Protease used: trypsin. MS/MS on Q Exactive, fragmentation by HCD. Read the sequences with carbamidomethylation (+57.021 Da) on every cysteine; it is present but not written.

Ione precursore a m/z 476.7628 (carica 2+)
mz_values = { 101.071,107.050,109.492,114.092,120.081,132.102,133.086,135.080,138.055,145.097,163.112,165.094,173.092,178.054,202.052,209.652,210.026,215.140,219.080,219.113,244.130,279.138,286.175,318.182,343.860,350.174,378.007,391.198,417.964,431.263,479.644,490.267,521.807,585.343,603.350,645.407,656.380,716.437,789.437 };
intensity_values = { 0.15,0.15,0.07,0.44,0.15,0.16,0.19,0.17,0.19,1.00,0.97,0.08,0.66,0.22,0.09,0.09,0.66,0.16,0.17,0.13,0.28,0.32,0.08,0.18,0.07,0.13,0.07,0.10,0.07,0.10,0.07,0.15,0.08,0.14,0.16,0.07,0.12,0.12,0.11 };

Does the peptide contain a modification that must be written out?
Yes - oxidation on M8.

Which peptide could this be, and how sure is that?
{"TAAFVLAM(+15.99)L": "near certain"}

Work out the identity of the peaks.
114.092 y1-H2O; 120.081 Imm-F; 132.102 y1; 145.097 a2; 173.092 b2; 215.140 y2-CH4SO; 219.080 int AM(+15.99); 219.113 int AF; 244.130 b3; 279.138 y2; 286.175 y3-CH4SO; 318.182 int AFV; 350.174 y3; 391.198 b4; 431.263 int AFVL; 490.267 b5; 585.343 b6-H2O; 603.350 b6; 656.380 b7-H2O; 716.437 y7-CH4SO

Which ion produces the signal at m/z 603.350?
The peak at m/z 603.350 belongs to b6, i.e. the first 6 residues (TAAFVL), charge 1+.